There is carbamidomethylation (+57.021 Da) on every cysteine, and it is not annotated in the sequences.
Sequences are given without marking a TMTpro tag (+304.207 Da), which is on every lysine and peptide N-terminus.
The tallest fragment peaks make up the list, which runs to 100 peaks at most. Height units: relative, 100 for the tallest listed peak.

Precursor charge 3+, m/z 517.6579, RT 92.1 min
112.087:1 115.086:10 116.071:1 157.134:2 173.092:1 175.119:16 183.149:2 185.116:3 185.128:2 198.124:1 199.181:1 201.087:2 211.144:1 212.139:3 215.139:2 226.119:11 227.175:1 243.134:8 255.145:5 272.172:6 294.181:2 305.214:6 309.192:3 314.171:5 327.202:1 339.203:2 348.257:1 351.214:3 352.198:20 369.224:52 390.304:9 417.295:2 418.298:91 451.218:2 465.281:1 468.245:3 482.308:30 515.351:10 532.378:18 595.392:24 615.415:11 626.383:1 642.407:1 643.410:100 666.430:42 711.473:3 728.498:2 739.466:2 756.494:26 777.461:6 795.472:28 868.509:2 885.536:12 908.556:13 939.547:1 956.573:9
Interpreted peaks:
| m/z | ion |
|---|---|
| 112.09 | immonium R-NH3 |
| 157.13 | int(AL-CO) |
| 173.09 | int(EA-CO) |
| 175.12 | y_1 |
| 183.15 | int(LP-CO) |
| 185.12 | y_3²⁺ |
| 185.13 | int(AL) |
| 198.12 | int(PQ-CO) |
| 199.18 | int(LL-CO) |
| 201.09 | int(EA) |
| 211.14 | int(LP) |
| 215.14 | int(LE-CO) |
| 226.12 | int(PQ) |
| 227.18 | int(LL) |
| 243.13 | int(LE) |
| 255.15 | y_2-NH3 |
| 272.17 | y_2 |
| 305.21 | tag ion |
| 314.17 | int(LEA) |
| 339.20 | int(PQL) |
| 351.21 | y_3-H2O |
| 352.20 | y_3-NH3 |
| 369.22 | y_3 |
| 390.30 | a_1 |
| 418.30 | b_1 |
| 465.28 | y_4-NH3 |
| 468.25 | int(PQLE) |
| 482.31 | y_4 |
| 515.35 | b_2 |
| 595.39 | y_5 |
| 615.42 | a_3 |
| 626.38 | b_3-NH3 |
| 643.41 | b_3 |
| 666.43 | y_6 |
| 728.50 | a_4 |
| 739.47 | b_4-NH3 |
| 756.49 | b_4 |
| 777.46 | y_7-H2O |
| 795.47 | y_7 |
| 868.51 | b_5-NH3 |
| 885.54 | b_5 |
| 908.56 | y_8 |
| 939.55 | b_6-NH3 |
| 956.57 | b_6 |
Best candidate: LPQLEALLPPR (99%)
Modifications: only the fixed ones
Calculated mass: 1549.9517 Da
Cleavages seen: 10 of 10
Observed mass: 1549.952 Da

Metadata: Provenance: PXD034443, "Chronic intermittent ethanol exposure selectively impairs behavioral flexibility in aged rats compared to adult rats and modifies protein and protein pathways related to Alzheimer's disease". organism=Rattus norvegicus. Sample conditions: material: hippocampus; time: aged (70 weeks old at start); tmt mix: ethanol gavage and water gavage rats; fraction: 5. Enzymatic digestion was performed using trypsin. The mass spectrometer was Q Exactive HF.